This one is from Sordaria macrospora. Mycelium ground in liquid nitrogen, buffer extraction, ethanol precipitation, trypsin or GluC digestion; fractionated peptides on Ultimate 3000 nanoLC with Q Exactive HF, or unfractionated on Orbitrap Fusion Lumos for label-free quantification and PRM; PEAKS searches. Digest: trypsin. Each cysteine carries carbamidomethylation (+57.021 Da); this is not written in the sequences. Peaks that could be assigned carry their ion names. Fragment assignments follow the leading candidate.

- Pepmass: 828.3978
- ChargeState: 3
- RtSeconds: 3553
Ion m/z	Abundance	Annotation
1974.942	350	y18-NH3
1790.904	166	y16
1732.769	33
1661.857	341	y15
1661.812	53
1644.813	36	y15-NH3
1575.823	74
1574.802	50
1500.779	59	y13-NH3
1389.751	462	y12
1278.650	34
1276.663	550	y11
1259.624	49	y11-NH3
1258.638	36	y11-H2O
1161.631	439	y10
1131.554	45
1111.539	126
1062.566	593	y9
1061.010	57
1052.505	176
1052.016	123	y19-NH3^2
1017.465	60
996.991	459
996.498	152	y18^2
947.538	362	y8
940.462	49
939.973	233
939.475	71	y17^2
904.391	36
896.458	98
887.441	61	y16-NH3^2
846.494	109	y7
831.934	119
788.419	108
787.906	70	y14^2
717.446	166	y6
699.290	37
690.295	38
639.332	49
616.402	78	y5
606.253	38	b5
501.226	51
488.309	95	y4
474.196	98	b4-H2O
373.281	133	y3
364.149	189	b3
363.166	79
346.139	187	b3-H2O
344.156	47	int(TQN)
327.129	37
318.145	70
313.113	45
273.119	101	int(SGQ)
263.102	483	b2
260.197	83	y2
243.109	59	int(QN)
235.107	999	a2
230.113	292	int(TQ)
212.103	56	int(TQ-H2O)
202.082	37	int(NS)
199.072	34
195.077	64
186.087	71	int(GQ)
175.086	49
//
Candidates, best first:
#1 DFTQNSESGQLDVDTETKDLLK (99%)
Mods: none | Elemental formula: C104H167N27O43 | Monoisotopic mass: 2482.1711 Da | Precursor error: +0.2 ppm | Matched intensity: 75% | Bond coverage: 18 of 21 | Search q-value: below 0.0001 | Protein: 40S ribosomal protein S17 (SMACR_07374, A0A8S8ZJZ2) | Observed mass: 2482.172 Da | Termini: one end was not made by the enzyme | Order not shown by the fragments: D1-F2, G9-Q10, L21-K22